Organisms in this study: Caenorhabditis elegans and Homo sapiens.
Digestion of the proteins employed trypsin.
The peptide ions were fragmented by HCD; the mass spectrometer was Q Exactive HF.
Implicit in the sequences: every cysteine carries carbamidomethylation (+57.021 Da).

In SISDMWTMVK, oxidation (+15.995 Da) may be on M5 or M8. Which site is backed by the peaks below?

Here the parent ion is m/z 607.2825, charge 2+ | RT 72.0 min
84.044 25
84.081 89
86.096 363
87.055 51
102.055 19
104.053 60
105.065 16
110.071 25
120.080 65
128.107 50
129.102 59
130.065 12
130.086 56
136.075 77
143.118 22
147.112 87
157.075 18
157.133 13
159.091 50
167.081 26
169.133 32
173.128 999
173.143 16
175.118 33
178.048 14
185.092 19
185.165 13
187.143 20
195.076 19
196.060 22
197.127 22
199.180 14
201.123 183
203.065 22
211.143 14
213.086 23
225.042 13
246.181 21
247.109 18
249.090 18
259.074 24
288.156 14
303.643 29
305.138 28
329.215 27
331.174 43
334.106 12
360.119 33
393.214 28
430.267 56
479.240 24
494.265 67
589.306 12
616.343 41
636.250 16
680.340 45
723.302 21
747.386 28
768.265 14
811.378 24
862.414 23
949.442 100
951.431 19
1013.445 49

The evidence from y3 at 393.214, y4 at 494.265 and y5 at 680.340 fits M8 and not M5. The modification is placed on M8, which gives SISDMWTM[+15.9949]VK.

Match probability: 99%
Peak identities:
* 84.081 = immonium K-NH3
* 86.096 = immonium L/I
* 104.053 = immonium M
* 129.102 = y1-H2O
* 130.086 = y1-NH3
* 147.112 = y1
* 159.091 = immonium W
* 173.128 = a2
* 201.123 = b2
* 203.065 = internal-SD
* 246.181 = y2
* 247.109 = internal-M[+15.9949]V
* 249.090 = internal-TM[+15.9949]
* 288.156 = b3
* 329.215 = y3-CH4SO
* 334.106 = internal-SDM
* 393.214 = y3
* 430.267 = y4-CH4SO
* 494.265 = y4
* 616.343 = y5-CH4SO
* 680.340 = y5
* 747.386 = y6-CH4SO
* 811.378 = y6
* 862.414 = y7-CH4SO
* 949.442 = y8-CH4SO
* 1013.445 = y8